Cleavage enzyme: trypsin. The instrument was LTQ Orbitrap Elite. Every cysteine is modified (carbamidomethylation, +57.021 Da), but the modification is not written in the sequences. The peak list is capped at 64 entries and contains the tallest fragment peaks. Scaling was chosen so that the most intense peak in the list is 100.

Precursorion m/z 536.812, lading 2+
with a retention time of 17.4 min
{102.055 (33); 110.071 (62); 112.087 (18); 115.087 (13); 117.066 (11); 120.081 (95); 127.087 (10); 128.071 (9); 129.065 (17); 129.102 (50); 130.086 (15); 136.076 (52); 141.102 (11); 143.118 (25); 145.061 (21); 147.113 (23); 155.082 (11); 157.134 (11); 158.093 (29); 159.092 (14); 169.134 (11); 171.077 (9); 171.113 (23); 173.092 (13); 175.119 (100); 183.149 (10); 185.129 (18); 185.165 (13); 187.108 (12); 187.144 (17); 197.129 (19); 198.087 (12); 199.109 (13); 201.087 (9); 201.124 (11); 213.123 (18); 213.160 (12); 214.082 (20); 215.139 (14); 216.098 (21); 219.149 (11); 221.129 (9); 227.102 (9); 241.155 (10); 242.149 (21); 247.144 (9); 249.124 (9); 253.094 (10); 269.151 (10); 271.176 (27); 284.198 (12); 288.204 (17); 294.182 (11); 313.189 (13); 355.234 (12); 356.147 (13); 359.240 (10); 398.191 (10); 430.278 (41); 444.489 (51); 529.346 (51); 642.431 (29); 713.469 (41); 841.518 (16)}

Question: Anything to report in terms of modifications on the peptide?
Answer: No modification to report.

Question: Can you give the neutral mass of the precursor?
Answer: 1071.609 Da [(m/z − 1.00728) × 2].

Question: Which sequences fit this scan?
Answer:
* GSSGAALVAALR | near certain

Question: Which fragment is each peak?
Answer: 112.087 immonium R-NH3, 117.066 a(2), 145.061 b(2), 158.093 y(1)-NH3, 175.119 y(1), 198.087 internal-SGA-H2O, 214.082 b(3)-H2O, 216.098 internal-SGA, 242.149 internal-VAA, 271.176 y(2)-NH3, 284.198 internal-ALV, 288.204 y(2), 313.189 internal-GAAL, 355.234 internal-AALV, 359.240 y(3), 430.278 y(4), 529.346 y(5), 642.431 y(6), 713.469 y(7)

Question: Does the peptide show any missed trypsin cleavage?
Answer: Count: 0.